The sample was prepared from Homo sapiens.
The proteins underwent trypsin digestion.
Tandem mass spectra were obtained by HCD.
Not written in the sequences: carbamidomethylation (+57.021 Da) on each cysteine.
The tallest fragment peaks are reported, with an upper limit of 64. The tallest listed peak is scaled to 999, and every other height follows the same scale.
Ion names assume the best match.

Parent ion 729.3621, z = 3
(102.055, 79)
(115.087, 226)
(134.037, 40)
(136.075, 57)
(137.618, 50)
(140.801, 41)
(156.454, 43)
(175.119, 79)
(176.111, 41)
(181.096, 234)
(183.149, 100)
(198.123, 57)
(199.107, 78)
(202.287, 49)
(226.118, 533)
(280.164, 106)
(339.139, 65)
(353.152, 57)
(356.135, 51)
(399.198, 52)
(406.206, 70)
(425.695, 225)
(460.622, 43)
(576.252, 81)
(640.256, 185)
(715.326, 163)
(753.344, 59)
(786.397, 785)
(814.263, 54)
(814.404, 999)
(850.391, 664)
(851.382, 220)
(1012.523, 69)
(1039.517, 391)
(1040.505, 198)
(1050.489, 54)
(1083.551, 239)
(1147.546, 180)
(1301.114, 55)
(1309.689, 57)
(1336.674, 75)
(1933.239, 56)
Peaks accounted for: [(175.119, "y1"), (640.256, "y5"), (753.344, "y6"), (850.391, "y7"), (425.695, "y7^2+"), (1050.489, "y9"), (1147.546, "y10"), (715.326, "b7"), (814.404, "b8"), (1039.517, "b10"), (1336.674, "b13"), (576.252, "y5-64"), (399.198, "b8-17^2+"), (181.096, "int. PT-18"), (198.123, "int. PQ-28"), (199.107, "int. PT"), (226.118, "int. PQ"), (102.055, "imm. E")]
Proposed peptide: AGETREAVPQPTVPLGTCM(ox)R (confidence 0.90)
Modifications: oxidation on M19 | Elemental formula: C90H152N28O31S2 | Theoretical neutral mass: 2185.0620 Da | Explained intensity: 60% | Bonds covered: 8 of 19